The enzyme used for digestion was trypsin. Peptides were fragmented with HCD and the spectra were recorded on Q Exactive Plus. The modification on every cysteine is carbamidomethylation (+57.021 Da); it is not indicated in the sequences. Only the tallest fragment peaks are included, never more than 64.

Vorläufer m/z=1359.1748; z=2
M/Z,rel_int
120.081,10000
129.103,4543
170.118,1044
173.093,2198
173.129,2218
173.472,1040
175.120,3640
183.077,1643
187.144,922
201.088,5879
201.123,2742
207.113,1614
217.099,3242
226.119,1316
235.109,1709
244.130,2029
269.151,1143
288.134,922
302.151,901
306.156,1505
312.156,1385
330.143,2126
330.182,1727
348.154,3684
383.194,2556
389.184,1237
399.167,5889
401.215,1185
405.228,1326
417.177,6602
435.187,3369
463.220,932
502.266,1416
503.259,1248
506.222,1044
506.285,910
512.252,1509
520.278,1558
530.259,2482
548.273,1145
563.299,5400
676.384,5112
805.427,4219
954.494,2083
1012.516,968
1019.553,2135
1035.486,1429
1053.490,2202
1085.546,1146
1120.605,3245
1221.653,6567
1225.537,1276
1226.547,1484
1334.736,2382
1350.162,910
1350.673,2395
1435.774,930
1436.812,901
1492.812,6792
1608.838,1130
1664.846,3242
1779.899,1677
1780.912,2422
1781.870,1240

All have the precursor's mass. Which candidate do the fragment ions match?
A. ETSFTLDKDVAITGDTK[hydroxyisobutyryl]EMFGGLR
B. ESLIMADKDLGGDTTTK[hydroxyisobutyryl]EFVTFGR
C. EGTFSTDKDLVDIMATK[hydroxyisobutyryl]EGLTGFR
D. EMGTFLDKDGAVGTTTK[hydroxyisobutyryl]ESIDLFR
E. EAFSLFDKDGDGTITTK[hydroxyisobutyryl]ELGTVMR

Choose E, EAFSLFDKDGDGTITTK[hydroxyisobutyryl]ELGTVMR.

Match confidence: 90%
Peak annotations: y1 at 175.120, y2 at 306.156, y3 at 405.228, y5 at 563.299, y6 at 676.384, y7 at 805.427, y8 at 1019.553, y9 at 1120.605, y10 at 1221.653, y11 at 1334.736, y12 at 1435.774, y13 at 1492.812, y15 at 1664.846, y16 at 1779.899, y17++ at 954.494, y19++ at 1085.546, b2 at 201.088, b3 at 348.154, b4 at 435.187, b5 at 548.273, b9 at 1053.490, b11 at 1225.537, b2-H2O at 183.077, b3-H2O at 330.143, b4-H2O at 417.177, b5-H2O at 530.259, b9-H2O at 1035.486, a2 at 173.093, a5 at 520.278, p-H2O++ at 1350.162, p-NH3++ at 1350.673, internal-SL-CO at 173.129, internal-SL at 201.123, internal-FS-CO at 207.113, internal-FS-H2O at 217.099, internal-FS at 235.109, internal-DK at 244.130, internal-GTVM at 389.184, internal-SLFD at 463.220, internal-FDKD at 506.222, F immonium at 120.081, b11 M+1 at 1226.547, y16 M+1 at 1780.912